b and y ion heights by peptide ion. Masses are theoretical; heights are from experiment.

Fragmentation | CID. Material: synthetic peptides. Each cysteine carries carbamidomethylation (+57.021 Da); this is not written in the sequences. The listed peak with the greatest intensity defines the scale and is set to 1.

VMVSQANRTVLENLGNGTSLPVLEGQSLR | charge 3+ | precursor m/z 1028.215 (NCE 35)
<peaks>
998.5629; 1.00 <y9>
999.0367; 0.62 <y19++>
1199.6565; 0.23 <b11>
1198.6790; 0.22 <y11>
778.4167; 0.19 <b14++>
802.4418; 0.18 <y7>
1111.6470; 0.15 <y10>
560.3151; 0.14 <y5>
689.3577; 0.13 <y6>
942.9835; 0.13 <b18++>
1086.5724; 0.12 <b10>
1141.1021; 0.10 <b22++>
1262.1654; 0.10 <b24++>
987.5040; 0.09 <b9>
1328.6991; 0.08 <b12>
1197.6442; 0.07 <b23++>
1356.7482; 0.07 <y13>
1555.8260; 0.07 <b14>
986.4995; 0.06 <b19++>
1043.0415; 0.06 <b20++>
1454.7634; 0.06 <b28++>
764.4099; 0.05 <y15++>
1299.7267; 0.05 <y12>
1354.7054; 0.05 <b26++>
375.2350; 0.04 <y3>
806.9274; 0.04 <b15++>
820.9520; 0.04 <y16++>
877.9734; 0.04 <y17++>
886.4564; 0.04 <b8>
1234.1667; 0.04 <y23++>
1442.7421; 0.04 <b13>
499.7851; 0.03 <y9++>
600.3319; 0.03 <b11++>
721.8746; 0.03 <b13++>
892.4596; 0.03 <b17++>
901.5101; 0.03 <y8>
1290.6761; 0.03 <b25++>
1527.8125; 0.03 <y15>
503.2936; 0.02 <y4>
556.3271; 0.02 <y10++>
650.3670; 0.02 <y12++>
678.8777; 0.02 <y13++>
863.9489; 0.02 <b16++>
1048.5709; 0.02 <y20++>
1091.5679; 0.02 <b21++>
1269.6853; 0.02 <y24++>
1377.2307; 0.02 <y26++>
1398.2214; 0.02 <b27++>
1470.7911; 0.02 <y14>
1492.2852; 0.02 <y28++>
1612.8475; 0.02 <b15>
664.8532; 0.01 <b12++>
1099.0947; 0.01 <y21++>
1640.8966; 0.01 <y16>
1726.8905; 0.01 <b16>
</peaks>

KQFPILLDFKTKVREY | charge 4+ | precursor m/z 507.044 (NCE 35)
<peaks>
706.4008; 1.00 <y11++>
593.3168; 0.68 <y9++>
649.8588; 0.66 <y10++>
471.2697; 0.36 <y11+++>
614.3661; 0.34 <b5>
433.5750; 0.28 <y10+++>
615.8659; 0.15 <b10++>
727.4501; 0.15 <b6>
535.8033; 0.10 <y8++>
404.2292; 0.07 <b3>
633.0242; 0.07 <y15+++>
364.2287; 0.05 <b6++>
501.2820; 0.04 <b4>
590.3381; 0.04 <y14+++>
811.4692; 0.04 <y13++>
357.5380; 0.03 <y8+++>
541.3152; 0.03 <y13+++>
251.1446; 0.02 <b4++>
307.6867; 0.02 <b5++>
395.8803; 0.02 <y9+++>
420.7707; 0.02 <b7++>
462.2691; 0.02 <y7++>
762.9429; 0.02 <y12++>
398.2216; 0.01 <y6++>
467.2249; 0.01 <y3>
566.2933; 0.01 <y4>
</peaks>

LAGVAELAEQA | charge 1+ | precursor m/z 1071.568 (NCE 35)
<peaks>
982.5204; 1.00 <b10>
854.4618; 0.45 <b9>
725.4192; 0.23 <b8>
654.3821; 0.18 <b7>
541.2980; 0.07 <b6>
887.4469; 0.06 <y9>
531.2773; 0.03 <y5>
660.3199; 0.03 <y6>
731.3570; 0.03 <y7>
</peaks>

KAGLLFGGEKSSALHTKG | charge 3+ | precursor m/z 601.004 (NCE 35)
<peaks>
836.9545; 1.00 <y17++>
801.4359; 0.46 <y16++>
799.4385; 0.24 <b16++>
748.9146; 0.22 <b15++>
800.4261; 0.20 <y8>
716.3832; 0.13 <y14++>
659.8411; 0.10 <y13++>
555.3250; 0.09 <y5>
873.4828; 0.09 <b9>
586.3069; 0.07 <y12++>
713.3940; 0.07 <y7>
305.1819; 0.05 <y3>
442.2408; 0.05 <y4>
501.2926; 0.05 <b10++>
544.8086; 0.05 <b11++>
680.3852; 0.05 <b14++>
400.7167; 0.04 <y8++>
483.3289; 0.04 <b5>
557.7962; 0.04 <y11++>
630.3973; 0.04 <b6>
204.1343; 0.03 <y2>
464.7642; 0.03 <y9++>
626.3621; 0.03 <y6>
744.4403; 0.03 <b8>
772.9252; 0.03 <y15++>
1001.5778; 0.03 <b10>
370.2449; 0.02 <b4>
529.2855; 0.02 <y10++>
588.3246; 0.02 <b12++>
687.4188; 0.02 <b7>
928.5211; 0.02 <y9>
623.8431; 0.01 <b13++>
</peaks>

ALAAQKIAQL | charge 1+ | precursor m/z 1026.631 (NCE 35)
<peaks>
895.5359; 1.00 <b9>
696.4403; 0.86 <b7>
767.4774; 0.61 <b8>
583.3562; 0.21 <b6>
455.2613; 0.12 <b5>
572.3766; 0.11 <y5>
771.4723; 0.09 <y7>
842.5094; 0.09 <y8>
700.4352; 0.06 <y6>
327.2027; 0.03 <b4>
</peaks>

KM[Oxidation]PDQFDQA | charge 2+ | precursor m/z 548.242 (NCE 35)
<peaks>
503.7186; 1.00 <b8++>
820.3472; 0.31 <y7>
276.1376; 0.27 <b2>
878.3713; 0.23 <b7>
439.6893; 0.22 <b7++>
763.3444; 0.19 <b6>
616.2759; 0.16 <b5>
480.2089; 0.08 <y4>
218.1135; 0.07 <y2>
488.2173; 0.07 <b4>
244.6123; 0.06 <b4++>
333.1405; 0.06 <y3>
608.2675; 0.04 <y5>
382.1758; 0.02 <b6++>
373.1904; 0.01 <b3>
</peaks>

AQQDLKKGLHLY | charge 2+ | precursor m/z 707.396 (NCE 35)
<peaks>
616.8591; 1.00 <b11++>
560.3171; 0.64 <b10++>
607.8482; 0.54 <y10++>
602.3297; 0.28 <y5>
730.4246; 0.20 <y6>
858.5196; 0.18 <y7>
971.6036; 0.17 <y8>
982.5680; 0.15 <b9>
1086.6306; 0.12 <y9>
432.2242; 0.11 <y3>
556.2725; 0.11 <b5>
443.1885; 0.10 <b4>
671.8775; 0.10 <y11++>
812.4625; 0.10 <b7>
1214.6892; 0.10 <y10>
684.3675; 0.08 <b6>
543.8190; 0.07 <y9++>
1119.6270; 0.06 <b10>
328.1616; 0.04 <b3>
295.1652; 0.03 <y2>
486.3055; 0.03 <y8++>
869.4839; 0.03 <b8>
429.7634; 0.01 <y7++>
545.3082; 0.01 <y4>
</peaks>

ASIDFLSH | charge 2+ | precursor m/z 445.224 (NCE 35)
<peaks>
618.2882; 1.00 <y5>
366.1898; 0.75 <y6++>
731.3723; 0.75 <y6>
503.2613; 0.37 <y4>
159.0764; 0.21 <b2>
387.1874; 0.21 <b4>
356.1928; 0.19 <y3>
243.1088; 0.12 <y2>
409.7058; 0.12 <y7++>
534.2559; 0.07 <b5>
818.4043; 0.06 <y7>
272.1605; 0.05 <b3>
647.3399; 0.05 <b6>
156.0768; 0.03 <y1>
734.3719; 0.02 <b7>
</peaks>

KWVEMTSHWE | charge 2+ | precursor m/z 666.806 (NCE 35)
<peaks>
593.2791; 1.00 <b9++>
999.4717; 0.85 <b8>
1204.5092; 0.74 <y9>
1018.4299; 0.59 <y8>
919.3615; 0.36 <y7>
500.2395; 0.31 <b8++>
334.1397; 0.26 <y2>
790.3188; 0.26 <y6>
659.2784; 0.21 <y5>
602.7582; 0.20 <y9++>
558.2307; 0.16 <y4>
471.1987; 0.14 <y3>
862.4128; 0.12 <b7>
775.3807; 0.11 <b6>
414.2500; 0.10 <b3>
543.2925; 0.10 <b4>
1185.5510; 0.06 <b9>
315.1815; 0.05 <b2>
674.3331; 0.05 <b5>
330.1428; 0.02 <y5++>
509.7186; 0.02 <y8++>
395.6631; 0.01 <y6++>
431.7100; 0.01 <b7++>
460.1844; 0.01 <y7++>
</peaks>

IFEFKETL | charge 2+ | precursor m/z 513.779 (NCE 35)
<peaks>
766.3981; 1.00 <y6>
233.1496; 0.42 <y2>
261.1598; 0.38 <b2>
637.3555; 0.27 <y5>
895.4560; 0.12 <b7>
913.4666; 0.12 <y7>
390.2024; 0.11 <b3>
448.2316; 0.11 <b7++>
490.2871; 0.09 <y4>
457.2369; 0.06 <y7++>
794.4083; 0.04 <b6>
537.2708; 0.03 <b4>
383.7027; 0.02 <y6++>
362.1922; 0.01 <y3>
</peaks>

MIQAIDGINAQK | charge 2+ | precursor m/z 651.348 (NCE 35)
<peaks>
745.3839; 1.00 <y7>
529.2855; 0.63 <y10++>
929.5051; 0.47 <y9>
557.3116; 0.41 <b5>
460.2514; 0.40 <y4>
630.3569; 0.40 <y6>
858.4680; 0.40 <y8>
444.2275; 0.37 <b4>
842.4440; 0.27 <b8>
1057.5636; 0.23 <y10>
373.1904; 0.22 <b3>
672.3385; 0.17 <b6>
1155.5826; 0.11 <b11>
729.3600; 0.09 <b7>
346.2085; 0.08 <y3>
245.1318; 0.07 <b2>
573.3355; 0.07 <y5>
1027.5240; 0.07 <b10>
956.4870; 0.06 <b9>
429.7376; 0.05 <y8++>
275.1714; 0.04 <y2>
585.8275; 0.04 <y11++>
</peaks>

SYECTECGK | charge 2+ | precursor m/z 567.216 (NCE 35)
<peaks>
883.3284; 1.00 <y7>
754.2858; 0.83 <y6>
594.2552; 0.40 <y5>
251.1026; 0.36 <b2>
364.1649; 0.30 <y3>
493.2075; 0.29 <y4>
442.1678; 0.25 <y7++>
540.1759; 0.25 <b4>
380.1452; 0.24 <b3>
523.6995; 0.17 <y8++>
930.2968; 0.13 <b7>
641.2236; 0.11 <b5>
770.2662; 0.10 <b6>
987.3182; 0.08 <b8>
204.1343; 0.06 <y2>
</peaks>

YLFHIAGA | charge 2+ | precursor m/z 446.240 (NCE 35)
<peaks>
615.3250; 1.00 <y6>
745.4032; 0.44 <b6>
277.1547; 0.36 <b2>
401.7159; 0.15 <b7++>
424.2231; 0.15 <b3>
147.0764; 0.14 <y2>
674.3661; 0.12 <b5>
802.4246; 0.08 <b7>
728.4090; 0.07 <y7>
373.2052; 0.06 <b6++>
468.2565; 0.06 <y5>
561.2820; 0.05 <b4>
218.1135; 0.04 <y3>
331.1976; 0.04 <y4>
</peaks>